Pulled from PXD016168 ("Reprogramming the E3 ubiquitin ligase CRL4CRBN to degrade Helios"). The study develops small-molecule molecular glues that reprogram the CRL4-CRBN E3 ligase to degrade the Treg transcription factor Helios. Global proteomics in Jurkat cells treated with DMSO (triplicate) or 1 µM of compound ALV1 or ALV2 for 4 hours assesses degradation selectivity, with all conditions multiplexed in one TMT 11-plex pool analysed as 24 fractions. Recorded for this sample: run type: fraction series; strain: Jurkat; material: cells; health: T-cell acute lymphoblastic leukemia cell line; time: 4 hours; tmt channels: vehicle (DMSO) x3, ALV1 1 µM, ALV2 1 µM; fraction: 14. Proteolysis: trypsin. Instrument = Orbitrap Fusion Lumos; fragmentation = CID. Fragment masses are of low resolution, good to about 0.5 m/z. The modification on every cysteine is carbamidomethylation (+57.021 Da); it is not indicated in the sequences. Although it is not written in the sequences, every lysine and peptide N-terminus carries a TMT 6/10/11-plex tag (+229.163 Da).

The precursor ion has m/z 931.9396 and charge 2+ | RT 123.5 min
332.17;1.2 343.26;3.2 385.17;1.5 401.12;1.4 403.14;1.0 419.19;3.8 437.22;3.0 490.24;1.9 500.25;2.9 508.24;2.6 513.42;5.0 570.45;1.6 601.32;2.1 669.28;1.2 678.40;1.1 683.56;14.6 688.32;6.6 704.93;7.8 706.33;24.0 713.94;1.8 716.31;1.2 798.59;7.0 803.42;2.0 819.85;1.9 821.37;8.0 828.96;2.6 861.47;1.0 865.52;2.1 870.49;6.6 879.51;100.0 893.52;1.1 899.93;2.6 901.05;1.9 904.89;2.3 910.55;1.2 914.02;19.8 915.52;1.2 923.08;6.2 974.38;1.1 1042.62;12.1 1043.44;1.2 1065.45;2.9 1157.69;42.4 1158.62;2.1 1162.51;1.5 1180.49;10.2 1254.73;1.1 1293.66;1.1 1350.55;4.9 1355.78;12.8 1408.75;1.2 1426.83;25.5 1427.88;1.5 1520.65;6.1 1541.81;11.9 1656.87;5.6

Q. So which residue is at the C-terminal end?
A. S, that is, serine.

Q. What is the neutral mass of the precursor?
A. 1861.865 Da, from (m/z − 1.00728) × 2.

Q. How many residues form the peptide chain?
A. 16 amino acid residues.

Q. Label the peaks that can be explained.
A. 1157.69: b9 | 1426.83: b12 | 706.33: y7 | 683.56: b5 | 1355.78: b11 | 1042.62: b8 | 1541.81: b13 | 1180.49: y11 | 821.37: y8 | 798.59: b6 | 688.32: y7-H2O | 923.08: prec-H2O^2 | 1520.65: y15 | 1656.87: b14 | 513.42: b3 | 1350.55: y13 | 419.19: y4-H2O | 343.26: b1 | 437.22: y4 | 1065.45: y10 | 508.24: y5 | 1158.62: b9+i | 570.45: b4 | 1427.88: b12+i | 1162.51: y11-H2O | 1043.44: b8+i | 1408.75: b12-H2O | 1254.73: b10

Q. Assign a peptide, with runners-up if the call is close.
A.
1) LGLGIDEDDPTADDTS | almost certain

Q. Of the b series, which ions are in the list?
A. b1, b3, b4, b5, b6, b8, b9, b10, b11, b12, b13 and b14.